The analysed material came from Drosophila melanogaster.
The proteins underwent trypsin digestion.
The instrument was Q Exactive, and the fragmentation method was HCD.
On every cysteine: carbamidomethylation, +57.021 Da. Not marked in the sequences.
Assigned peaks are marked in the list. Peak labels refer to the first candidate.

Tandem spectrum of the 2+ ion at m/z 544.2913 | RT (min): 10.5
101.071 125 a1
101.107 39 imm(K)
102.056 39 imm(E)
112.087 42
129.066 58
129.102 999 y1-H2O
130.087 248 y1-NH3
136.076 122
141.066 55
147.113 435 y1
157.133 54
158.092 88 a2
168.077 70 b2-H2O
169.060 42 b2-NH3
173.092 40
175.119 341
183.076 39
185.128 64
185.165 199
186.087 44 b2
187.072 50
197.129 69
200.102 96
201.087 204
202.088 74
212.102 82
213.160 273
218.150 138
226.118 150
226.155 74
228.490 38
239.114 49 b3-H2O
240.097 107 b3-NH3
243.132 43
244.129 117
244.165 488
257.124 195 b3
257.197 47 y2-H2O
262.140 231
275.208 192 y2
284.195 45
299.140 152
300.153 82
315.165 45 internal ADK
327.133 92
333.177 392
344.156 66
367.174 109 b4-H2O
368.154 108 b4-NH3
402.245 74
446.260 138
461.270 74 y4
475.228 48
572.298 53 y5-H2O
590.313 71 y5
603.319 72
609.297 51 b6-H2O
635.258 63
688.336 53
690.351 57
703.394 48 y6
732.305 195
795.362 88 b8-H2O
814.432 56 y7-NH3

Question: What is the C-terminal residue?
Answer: It is lysine (K).

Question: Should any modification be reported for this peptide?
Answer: No, none.

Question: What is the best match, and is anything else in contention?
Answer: QGAQIEADKK
Match confidence: 99%

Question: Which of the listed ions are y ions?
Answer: y1, y2, y4, y5 and y6.